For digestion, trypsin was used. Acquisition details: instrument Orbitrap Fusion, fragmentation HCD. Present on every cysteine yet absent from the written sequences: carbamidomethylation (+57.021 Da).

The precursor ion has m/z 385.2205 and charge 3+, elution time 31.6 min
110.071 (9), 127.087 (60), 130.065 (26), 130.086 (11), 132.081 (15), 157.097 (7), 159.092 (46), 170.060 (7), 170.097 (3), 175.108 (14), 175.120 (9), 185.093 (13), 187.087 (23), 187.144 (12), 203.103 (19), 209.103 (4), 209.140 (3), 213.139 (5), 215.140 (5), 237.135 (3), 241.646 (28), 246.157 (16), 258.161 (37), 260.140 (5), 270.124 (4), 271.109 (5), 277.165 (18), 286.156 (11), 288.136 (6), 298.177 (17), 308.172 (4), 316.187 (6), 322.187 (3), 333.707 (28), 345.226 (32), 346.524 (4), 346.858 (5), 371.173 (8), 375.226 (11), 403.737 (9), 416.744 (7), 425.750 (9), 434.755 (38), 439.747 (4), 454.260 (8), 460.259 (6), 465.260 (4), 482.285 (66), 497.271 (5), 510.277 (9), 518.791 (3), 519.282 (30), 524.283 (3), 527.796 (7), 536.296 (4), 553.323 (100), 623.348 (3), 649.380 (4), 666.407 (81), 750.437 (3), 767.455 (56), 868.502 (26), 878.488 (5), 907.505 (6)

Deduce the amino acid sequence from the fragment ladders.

The precursor m/z of 385.2205 at charge 3+ translates to a neutral mass of 1152.640 Da.

y fragments, read from the C-terminus, starting with one water and one proton (19.018):
y1 175.120: +156.102 = R
y2 246.157: +71.037 = A
y3 345.226: +99.069 = V
y4 482.285: +137.059 = H
y5 553.323: +71.038 = A
y6 666.407: +113.084 = L/I
y7 767.455: +101.048 = T
y8 868.502: +101.047 = T
Difference between MH+ and the last y ion: 285.14 = a gap that may be E + R, or V + W (this step gives no order)

Result: {285.14}TTLAHVAR, incomplete where a mass is shown. Mass does not tell L from I, so L stands for either.

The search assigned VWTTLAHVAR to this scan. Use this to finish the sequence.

VW weighs 285.148, for the gap of 285.14.
Total: 1152.640 Da calculated, 1152.640 Da from the precursor.

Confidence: 99%
Fragment ions: {"110.071": "H immonium", "159.092": "W immonium", "175.108": "internal TT-CO", "175.120": "y(1)", "185.093": "internal TT-H2O", "187.144": "internal TL-CO", "203.103": "internal TT", "209.103": "internal AH", "209.140": "internal HV-CO", "215.140": "internal TL", "237.135": "internal HV", "241.646": "y(4)^2", "246.157": "y(2)", "258.161": "a(2)", "260.140": "internal WT-CO", "270.124": "internal WT-H2O", "277.165": "y(5)^2", "286.156": "b(2)", "288.136": "internal WT", "298.177": "internal TTL-H2O", "308.172": "internal AHV", "316.187": "internal TTL", "322.187": "internal LAH", "333.707": "y(6)^2", "345.226": "y(3)", "375.226": "y(7)-H2O^2", "425.750": "y(8)-H2O^2", "434.755": "y(8)^2", "465.260": "y(4)-NH3", "482.285": "y(4)", "518.791": "y(9)-H2O^2", "519.282": "y(9)-NH3^2", "527.796": "y(9)^2", "536.296": "y(5)-NH3", "553.323": "y(5)", "649.380": "y(6)-NH3", "666.407": "y(6)", "767.455": "y(7)", "868.502": "y(8)"}